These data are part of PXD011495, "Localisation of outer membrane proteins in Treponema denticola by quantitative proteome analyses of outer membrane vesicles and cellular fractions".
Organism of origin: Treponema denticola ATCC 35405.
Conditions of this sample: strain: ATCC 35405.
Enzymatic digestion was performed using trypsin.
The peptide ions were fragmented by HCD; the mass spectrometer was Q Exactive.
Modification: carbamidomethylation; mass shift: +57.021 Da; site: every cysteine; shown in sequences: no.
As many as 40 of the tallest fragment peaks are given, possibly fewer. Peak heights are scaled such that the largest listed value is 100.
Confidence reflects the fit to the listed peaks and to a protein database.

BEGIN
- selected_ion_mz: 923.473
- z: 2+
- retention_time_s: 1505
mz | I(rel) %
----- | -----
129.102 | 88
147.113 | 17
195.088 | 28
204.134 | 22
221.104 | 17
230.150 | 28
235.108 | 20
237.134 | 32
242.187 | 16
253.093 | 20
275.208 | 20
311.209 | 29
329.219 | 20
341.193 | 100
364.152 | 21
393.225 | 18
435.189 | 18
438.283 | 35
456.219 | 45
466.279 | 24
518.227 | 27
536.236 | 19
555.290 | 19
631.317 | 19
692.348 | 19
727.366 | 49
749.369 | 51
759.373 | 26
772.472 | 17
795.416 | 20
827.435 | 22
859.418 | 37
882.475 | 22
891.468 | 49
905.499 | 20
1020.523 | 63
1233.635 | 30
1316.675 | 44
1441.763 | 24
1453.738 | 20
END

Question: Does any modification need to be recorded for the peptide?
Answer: Yes. To report: oxidation on M5.

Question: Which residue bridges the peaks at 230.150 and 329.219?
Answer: The distance between the peaks is 99.069, which fits the residue mass of valine (V), 99.068.

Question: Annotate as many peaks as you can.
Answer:
- y1 +K, 147.113
- y2 +G, 204.134
- y3 +H, 341.193
- y4 +D, 456.219
- y5 +V, 555.290
- y6 +H, 692.348
- y7 +G, 749.369
- y10 +GTI, 1020.523
- y12 +NV, 1233.635
- y14^2 +HM(+15.99), 759.373
- b2 +TK, 230.150
- b3 +V, 329.219
- b4 +H, 466.279
- y1-18, 129.102
- y13-64, 1316.675
- y14-64, 1453.738
- y14-64^2, 727.366
- b3-18, 311.209
- b14-64, 1441.763
- a4, 438.283
- int GH, 195.088
- int VH, 237.134
- int DH, 253.093

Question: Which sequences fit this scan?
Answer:
- TKVHM(+15.99)NVGTIGHVDHGK | 0.99

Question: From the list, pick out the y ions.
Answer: y1, y2, y3, y4, y5, y6, y7, y10, y12 and y14.

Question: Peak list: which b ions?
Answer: b2, b3 and b4.